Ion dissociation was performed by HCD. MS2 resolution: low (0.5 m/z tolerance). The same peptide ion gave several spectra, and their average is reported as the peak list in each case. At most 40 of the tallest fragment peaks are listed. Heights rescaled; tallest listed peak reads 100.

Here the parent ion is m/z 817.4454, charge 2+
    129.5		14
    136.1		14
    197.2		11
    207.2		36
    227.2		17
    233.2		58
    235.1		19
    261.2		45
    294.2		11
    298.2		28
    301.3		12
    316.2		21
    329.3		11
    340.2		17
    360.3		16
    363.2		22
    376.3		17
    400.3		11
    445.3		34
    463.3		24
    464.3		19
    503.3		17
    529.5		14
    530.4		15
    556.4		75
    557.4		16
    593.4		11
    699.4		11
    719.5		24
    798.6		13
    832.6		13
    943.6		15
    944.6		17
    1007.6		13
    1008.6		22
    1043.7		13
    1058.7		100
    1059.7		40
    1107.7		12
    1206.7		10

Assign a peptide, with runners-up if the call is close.
FIDSLPEIYPVVNK 99%

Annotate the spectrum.
y3: 360.3
y5: 556.4
y6: 719.5
y7: 832.6
y9: 1058.7
b3: 376.3
b4: 463.3
y8-H2O: 943.6
y8-NH3: 944.6
b4-H2O: 445.3
a2: 233.2
y2 or b2: 261.2
immonium Y: 136.1
y5 13C: 557.4
y9 13C: 1059.7

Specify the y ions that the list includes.
y3, y5, y6, y7 and y9.

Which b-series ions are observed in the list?
b3 and b4.

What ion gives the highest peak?
That peak, m/z 1058.7, is y9: the last 9 residues (PEIYPVVNK), charge 1+.